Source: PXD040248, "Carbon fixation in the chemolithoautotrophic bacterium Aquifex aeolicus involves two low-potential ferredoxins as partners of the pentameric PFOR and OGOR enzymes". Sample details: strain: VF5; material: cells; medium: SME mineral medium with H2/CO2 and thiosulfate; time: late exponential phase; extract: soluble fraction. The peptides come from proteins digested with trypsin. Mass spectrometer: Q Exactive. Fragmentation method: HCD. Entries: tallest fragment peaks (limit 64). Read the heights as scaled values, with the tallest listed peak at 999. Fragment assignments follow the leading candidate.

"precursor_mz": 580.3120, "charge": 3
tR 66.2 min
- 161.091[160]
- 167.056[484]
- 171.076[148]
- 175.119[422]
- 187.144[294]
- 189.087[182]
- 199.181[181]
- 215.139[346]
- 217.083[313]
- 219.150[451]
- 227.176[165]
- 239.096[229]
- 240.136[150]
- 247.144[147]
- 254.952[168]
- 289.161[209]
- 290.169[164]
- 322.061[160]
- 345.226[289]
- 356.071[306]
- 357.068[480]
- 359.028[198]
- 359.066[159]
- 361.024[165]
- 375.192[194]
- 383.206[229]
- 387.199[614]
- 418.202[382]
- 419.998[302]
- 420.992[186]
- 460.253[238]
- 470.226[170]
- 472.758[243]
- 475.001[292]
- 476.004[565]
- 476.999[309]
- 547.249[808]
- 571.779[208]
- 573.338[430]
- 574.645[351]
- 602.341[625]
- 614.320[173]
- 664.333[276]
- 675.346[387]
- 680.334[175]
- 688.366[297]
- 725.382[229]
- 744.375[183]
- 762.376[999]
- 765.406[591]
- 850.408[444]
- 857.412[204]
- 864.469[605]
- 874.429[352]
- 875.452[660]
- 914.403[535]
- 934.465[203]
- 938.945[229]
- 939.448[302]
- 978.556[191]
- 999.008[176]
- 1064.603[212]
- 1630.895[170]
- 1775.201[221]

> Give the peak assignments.
175.119 is y1 | 289.161 is y3 | 418.202 is y4 | 547.249 is y5 | 675.346 is y6 | 762.376 is y7 | 875.452 is y8 | 602.341 is b5 | 765.406 is b6 | 383.206 is b6^2+ | 864.469 is b7 | 1064.603 is b9 | 744.375 is y7-H2O | 574.645 is parent-NH3^3+

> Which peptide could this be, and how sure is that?
FRAQVYVLSKEEGGR (99%)

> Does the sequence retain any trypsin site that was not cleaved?
2 skipped, after R2 and K10.

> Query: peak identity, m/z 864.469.
The signal at m/z 864.469 is annotated b7: the first 7 residues (FRAQVYV), charge 1+.